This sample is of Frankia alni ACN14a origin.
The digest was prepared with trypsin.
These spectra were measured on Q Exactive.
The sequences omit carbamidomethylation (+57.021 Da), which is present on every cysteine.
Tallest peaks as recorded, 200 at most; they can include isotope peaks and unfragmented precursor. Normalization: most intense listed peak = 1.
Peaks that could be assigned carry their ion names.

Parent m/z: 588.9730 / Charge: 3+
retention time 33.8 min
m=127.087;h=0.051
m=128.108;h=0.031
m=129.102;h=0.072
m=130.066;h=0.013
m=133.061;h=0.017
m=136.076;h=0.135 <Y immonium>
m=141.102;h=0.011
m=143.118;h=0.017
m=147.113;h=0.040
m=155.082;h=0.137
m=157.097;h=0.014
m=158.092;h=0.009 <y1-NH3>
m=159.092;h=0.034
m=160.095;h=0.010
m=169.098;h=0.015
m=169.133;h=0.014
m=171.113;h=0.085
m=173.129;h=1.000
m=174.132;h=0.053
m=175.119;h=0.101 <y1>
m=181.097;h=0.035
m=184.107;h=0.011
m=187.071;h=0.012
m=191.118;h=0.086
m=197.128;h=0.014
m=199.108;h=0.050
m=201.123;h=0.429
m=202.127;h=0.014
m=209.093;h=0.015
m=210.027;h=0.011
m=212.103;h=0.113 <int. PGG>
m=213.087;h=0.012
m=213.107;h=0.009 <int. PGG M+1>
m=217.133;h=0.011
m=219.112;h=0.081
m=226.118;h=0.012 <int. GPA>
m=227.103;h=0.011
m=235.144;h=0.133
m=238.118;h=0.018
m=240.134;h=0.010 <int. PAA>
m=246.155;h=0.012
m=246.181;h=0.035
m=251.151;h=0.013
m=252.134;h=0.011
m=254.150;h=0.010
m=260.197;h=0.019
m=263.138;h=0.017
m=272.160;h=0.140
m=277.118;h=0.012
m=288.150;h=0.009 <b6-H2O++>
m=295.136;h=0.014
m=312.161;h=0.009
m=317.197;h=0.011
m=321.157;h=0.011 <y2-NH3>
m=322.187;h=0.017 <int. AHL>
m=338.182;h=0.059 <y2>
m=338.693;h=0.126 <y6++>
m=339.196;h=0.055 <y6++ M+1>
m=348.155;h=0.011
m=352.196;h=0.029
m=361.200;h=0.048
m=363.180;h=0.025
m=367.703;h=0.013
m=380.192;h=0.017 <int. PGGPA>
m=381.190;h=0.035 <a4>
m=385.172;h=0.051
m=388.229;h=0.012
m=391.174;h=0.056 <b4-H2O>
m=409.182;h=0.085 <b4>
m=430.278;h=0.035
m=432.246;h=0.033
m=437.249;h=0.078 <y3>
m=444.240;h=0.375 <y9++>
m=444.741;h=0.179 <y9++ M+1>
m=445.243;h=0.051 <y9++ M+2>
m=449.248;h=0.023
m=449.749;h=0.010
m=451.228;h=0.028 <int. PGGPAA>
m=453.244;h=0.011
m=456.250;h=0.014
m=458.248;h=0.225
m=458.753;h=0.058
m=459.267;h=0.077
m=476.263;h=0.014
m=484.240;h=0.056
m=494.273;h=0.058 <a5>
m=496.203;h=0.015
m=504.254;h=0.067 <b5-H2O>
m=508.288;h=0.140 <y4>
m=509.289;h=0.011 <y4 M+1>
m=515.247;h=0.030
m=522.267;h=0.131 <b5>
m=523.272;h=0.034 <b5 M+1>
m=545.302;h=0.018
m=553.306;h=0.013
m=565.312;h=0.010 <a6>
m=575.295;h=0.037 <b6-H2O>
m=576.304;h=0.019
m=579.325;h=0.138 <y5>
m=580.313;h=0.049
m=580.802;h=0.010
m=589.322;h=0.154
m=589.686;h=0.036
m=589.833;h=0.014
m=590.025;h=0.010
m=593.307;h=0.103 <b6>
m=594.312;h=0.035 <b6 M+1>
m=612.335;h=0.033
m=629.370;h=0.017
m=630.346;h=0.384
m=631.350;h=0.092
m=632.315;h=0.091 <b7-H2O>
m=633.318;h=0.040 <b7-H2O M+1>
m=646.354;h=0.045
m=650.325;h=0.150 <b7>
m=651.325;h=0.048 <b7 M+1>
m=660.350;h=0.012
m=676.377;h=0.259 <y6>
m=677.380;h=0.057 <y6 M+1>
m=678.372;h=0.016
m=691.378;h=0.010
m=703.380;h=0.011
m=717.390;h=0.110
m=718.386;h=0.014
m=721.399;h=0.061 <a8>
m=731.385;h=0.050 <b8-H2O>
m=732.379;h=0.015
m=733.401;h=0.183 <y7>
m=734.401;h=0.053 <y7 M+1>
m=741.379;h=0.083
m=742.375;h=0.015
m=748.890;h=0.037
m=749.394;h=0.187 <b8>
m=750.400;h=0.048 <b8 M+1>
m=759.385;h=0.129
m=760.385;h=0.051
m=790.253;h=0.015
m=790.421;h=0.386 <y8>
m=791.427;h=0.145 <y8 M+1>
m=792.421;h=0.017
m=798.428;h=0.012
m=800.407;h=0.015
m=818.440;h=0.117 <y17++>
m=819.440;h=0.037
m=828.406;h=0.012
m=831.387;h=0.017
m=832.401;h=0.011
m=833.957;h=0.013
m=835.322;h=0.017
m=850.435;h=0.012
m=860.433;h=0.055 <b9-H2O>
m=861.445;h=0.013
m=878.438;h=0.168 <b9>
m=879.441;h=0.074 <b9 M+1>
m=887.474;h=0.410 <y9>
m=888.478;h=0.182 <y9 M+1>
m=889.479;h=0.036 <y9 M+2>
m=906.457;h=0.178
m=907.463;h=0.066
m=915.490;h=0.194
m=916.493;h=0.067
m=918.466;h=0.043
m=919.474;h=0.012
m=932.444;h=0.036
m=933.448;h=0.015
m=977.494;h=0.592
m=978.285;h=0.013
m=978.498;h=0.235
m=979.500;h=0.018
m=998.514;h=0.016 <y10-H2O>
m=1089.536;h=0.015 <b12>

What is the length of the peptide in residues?
Residues: 18.

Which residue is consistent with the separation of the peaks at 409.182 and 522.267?
The gap is 113.085, which matches leucine or isoleucine (L/I), residue mass 113.084.

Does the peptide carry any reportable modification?
No.

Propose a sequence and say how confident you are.
* EAAHLAGVEPGGPAAVYR (prob. 99%)
Likely co-fragmented peptide: TVAFEPTGEVK [z=2] - y1 147.113, b2 201.123, y2 246.181, b3 272.160, y4 432.246, y6 630.346, y7 759.385, y8 906.457, y9 977.494